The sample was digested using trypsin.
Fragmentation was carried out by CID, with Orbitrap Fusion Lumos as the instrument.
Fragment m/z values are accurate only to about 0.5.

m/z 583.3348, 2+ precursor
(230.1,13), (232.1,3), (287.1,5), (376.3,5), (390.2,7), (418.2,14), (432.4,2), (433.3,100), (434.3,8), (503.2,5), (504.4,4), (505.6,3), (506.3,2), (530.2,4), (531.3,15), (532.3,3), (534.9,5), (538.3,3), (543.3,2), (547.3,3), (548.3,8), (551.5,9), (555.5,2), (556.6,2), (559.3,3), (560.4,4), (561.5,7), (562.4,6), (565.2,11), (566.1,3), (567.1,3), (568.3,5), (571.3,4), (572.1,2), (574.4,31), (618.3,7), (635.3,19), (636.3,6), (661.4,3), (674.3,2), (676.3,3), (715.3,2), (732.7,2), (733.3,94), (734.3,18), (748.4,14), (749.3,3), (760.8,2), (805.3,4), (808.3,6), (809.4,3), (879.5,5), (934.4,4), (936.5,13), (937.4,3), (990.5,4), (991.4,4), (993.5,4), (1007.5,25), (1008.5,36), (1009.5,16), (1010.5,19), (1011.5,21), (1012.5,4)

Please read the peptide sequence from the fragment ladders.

Neutral precursor mass: 1164.655 Da, from m/z 583.3348 at charge 2+.

We read the y series from the C-terminus, starting from water plus a proton (19.018):
y1 376.3: +357.3 = K(+229.16)
y2 433.3: +57.0 = G
y3 548.3: +115.0 = D
y4 635.3: +87.0 = S
y5 748.4: +113.1 = L/I
y6 879.5: +131.1 = M
Intact peptide (MH+) less the final y ion: 286.2 = G with the terminal +229.16

b series from the N-terminal end, starting value H+ (1.007):
b1 287.1: +286.1 = G with the terminal +229.16
b2 418.2: +131.1 = M
b3 531.3: +113.1 = L/I
b5 733.3: +202.0 = a gap that may be A + M, or D + S, or T + T (this step gives no order)
Subtracting water and the last b ion from MH+: 414.4 = a gap that may be G + K(+229.16) (this step gives no order)

Result: (tmt)-GMLSDGK(tmt), 1164.658 Da (calculated). The mass differences alone cannot distinguish L from I.

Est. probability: 99%
Fragment assignments: 376.3 [y1 +K(tmt)]; 433.3 [y2 +G]; 548.3 [y3 +D]; 635.3 [y4 +S]; 748.4 [y5 +L]; 879.5 [y6 +M]; 287.1 [b1 +(tmt)-G]; 418.2 [b2 +M]; 531.3 [b3 +L]; 733.3 [b5 +SD]; 715.3 [b5-H2O]; 390.2 [a2]; 503.2 [a3]; 574.4 [p-H2O^2]; 434.3 [y2 iso1]; 532.3 [b3 iso1]; 636.3 [y4 iso1]; 734.3 [b5 iso1]; 749.3 [y5 iso1]